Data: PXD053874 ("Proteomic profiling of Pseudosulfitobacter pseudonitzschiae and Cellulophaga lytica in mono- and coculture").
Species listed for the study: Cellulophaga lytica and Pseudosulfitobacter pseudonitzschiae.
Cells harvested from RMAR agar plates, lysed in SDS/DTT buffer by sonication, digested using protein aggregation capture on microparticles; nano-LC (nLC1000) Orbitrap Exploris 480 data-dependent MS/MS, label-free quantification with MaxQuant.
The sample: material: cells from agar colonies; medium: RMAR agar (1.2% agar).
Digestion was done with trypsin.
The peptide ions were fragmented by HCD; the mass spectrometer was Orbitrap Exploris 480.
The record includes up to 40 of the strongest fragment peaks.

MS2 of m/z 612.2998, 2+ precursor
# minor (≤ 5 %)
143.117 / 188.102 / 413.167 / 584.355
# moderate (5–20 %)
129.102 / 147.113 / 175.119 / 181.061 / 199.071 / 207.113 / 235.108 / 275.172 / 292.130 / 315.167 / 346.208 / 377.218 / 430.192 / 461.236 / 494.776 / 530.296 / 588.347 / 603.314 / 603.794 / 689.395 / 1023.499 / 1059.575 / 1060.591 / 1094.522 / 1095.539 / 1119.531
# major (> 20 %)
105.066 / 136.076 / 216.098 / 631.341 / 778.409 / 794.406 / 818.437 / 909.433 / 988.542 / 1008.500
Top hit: SQVDYGLDAQK (prob. 0.99)
Modifications: none | Monoisotopic mass: 1222.5830 Da | Mass error: +1.7 ppm | Matched intensity: 57% | Bonds covered: 8 of 10 | From protein: Zinc-dependent metalloprotease (Celly_0681, F0RBB3) | Residues: 272-282 | Measured neutral mass: 1222.585 Da
What each peak is: 129.102 = y(1)-18 | 136.076 = imm(Y) | 147.113 = y(1) | 188.102 = a(2) | 199.071 = b(2)-17 | 216.098 = b(2) | 275.172 = y(2) | 315.167 = b(3) | 346.208 = y(3) | 413.167 = b(4)-17 | 430.192 = b(4) | 461.236 = y(4) | 631.341 = y(6) | 794.406 = y(7) | 909.433 = y(8) | 1008.500 = y(9) | 1119.531 = y(10)-17